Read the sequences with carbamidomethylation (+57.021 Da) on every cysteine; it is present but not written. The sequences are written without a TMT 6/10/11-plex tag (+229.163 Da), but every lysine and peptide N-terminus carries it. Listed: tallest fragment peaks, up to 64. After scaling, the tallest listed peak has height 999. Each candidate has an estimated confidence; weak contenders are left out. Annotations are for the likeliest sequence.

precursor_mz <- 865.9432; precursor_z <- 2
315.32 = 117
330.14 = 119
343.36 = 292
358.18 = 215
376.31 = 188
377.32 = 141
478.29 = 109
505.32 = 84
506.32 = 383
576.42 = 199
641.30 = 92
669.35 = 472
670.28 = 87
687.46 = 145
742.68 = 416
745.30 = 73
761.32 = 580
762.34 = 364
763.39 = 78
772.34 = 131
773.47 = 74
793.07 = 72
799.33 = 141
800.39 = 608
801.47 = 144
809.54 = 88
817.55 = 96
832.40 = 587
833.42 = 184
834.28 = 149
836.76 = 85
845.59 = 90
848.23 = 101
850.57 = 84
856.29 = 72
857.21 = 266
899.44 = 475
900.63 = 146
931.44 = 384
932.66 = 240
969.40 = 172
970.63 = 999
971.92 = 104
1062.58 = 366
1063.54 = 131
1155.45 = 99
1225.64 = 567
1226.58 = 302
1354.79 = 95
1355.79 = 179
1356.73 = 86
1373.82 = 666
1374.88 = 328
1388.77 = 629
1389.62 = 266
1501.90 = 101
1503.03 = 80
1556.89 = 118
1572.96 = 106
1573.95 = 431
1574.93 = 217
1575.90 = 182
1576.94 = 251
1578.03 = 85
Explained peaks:
- 761.32: y7
- 832.40: y8
- 931.44: y9
- 1062.58: y10
- 1388.77: y12
- 343.36: b1
- 669.35: b3
- 800.39: b4
- 899.44: b5
- 970.63: b6
- 1354.79: b10
- 1556.89: b12
- 315.32: a1
- 478.29: a2
- 641.30: a3
- 772.34: a4
- 506.32: b2 or y4
- 1225.64: y11 or b9
- 857.21: prec-H2O^2+
- 670.28: b3 isotope
- 762.34: y7 isotope
- 801.47: b4 isotope
- 833.42: y8 isotope
- 900.63: b5 isotope
- 1063.54: y10 isotope
- 1389.62: y12 isotope
Possible sequences:
- LYYMVAPSAEAMR (prob. 99%)
Formula: C75[13C]4H124N17[15N]O21S2
Share of listed intensity explained: 58%
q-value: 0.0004
From protein: Pleckstrin homology-like domain family B member 1 (PHLDB1, Q86UU1)
Position in protein: 1347-1359
Protein's organism: Homo sapiens
Neutral mass: 1729.872 Da
Residues the ladder does not order: P7-E10, A11-M12

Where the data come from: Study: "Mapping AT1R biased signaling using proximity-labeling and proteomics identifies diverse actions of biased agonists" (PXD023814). Derived from Homo sapiens. Recorded for this sample: material: cells (streptavidin-enriched proximity-labeled proteins); genotype: doxycycline-inducible AT1R-APEX overexpression; extract: biotin-streptavidin enrichment; method: TMT multiplexed labeling, Orbitrap. The sample was digested using trypsin. The fragments were produced by CID. The fragment scans are low resolution (about ±0.5 m/z).